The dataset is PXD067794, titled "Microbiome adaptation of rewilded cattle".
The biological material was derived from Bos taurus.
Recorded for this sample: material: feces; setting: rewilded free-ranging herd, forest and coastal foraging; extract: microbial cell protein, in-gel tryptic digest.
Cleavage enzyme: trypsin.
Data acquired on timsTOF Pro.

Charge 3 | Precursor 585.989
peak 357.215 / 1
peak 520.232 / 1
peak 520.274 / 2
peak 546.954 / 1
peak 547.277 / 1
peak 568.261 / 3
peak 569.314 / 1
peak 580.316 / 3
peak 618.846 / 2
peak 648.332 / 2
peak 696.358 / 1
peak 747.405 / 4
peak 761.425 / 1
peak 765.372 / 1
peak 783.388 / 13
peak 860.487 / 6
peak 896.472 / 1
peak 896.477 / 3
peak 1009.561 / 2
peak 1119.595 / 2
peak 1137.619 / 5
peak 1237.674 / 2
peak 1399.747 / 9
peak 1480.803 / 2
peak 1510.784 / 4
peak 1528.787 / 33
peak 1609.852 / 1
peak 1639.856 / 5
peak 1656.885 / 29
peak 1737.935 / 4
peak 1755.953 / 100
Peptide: VKEYVQLISKYEEK
Assignment confidence: 99%
Next best: -
Mods: none
Elemental formula: C81H130N18O25
Calculated mass: 1754.9455 Da
Explained intensity: 93%
Cleavages seen: 12 of 13
Residues whose order the peaks leave open: Y11-E12
Ions assigned: {"b3": 357.215, "b4": 520.274, "y4": 568.261, "y9^2": 569.314, "precursor-17^3": 580.316, "y10^2": 618.846, "y5": 696.358, "b6": 747.405, "y6-18": 765.372, "y6": 783.388, "b7": 860.487, "y7": 896.472, "y8": 1009.561, "y9-18": 1119.595, "y9": 1137.619, "y11": 1399.747, "b12": 1480.803, "y12-18": 1510.784, "y12": 1528.787, "b13": 1609.852, "y13-17": 1639.856, "y13": 1656.885, "precursor": 1755.953}